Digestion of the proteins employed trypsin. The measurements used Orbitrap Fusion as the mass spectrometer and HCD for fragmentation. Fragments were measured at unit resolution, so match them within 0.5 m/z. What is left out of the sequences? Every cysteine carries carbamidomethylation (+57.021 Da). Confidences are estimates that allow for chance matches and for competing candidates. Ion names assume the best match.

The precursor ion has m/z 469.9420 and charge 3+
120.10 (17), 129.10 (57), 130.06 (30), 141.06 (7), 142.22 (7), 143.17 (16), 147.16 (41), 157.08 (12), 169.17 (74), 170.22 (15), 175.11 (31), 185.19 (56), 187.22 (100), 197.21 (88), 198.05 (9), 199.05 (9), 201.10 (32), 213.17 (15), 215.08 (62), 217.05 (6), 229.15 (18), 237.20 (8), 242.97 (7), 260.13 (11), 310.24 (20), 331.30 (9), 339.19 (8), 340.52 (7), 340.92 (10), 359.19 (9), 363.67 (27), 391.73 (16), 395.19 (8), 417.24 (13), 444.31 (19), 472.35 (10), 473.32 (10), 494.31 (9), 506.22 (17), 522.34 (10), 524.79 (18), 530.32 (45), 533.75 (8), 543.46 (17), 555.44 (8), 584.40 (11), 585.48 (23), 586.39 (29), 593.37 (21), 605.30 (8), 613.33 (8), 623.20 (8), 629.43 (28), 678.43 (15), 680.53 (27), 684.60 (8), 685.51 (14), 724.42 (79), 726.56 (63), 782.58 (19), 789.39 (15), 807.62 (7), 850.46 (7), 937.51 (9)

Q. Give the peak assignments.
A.
y1	147.16
y2	260.13
y3	331.30
y4	444.31
y5	543.46
y6	680.53
y6++	340.92
y8	850.46
y9	937.51
y10++	533.75
b2	242.97
y1-H2O	129.10
a2	215.08
b10-H2O++ or a5	530.32

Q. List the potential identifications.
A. ELVESGIHVLAIK
Certainty: 99%
Also possible: none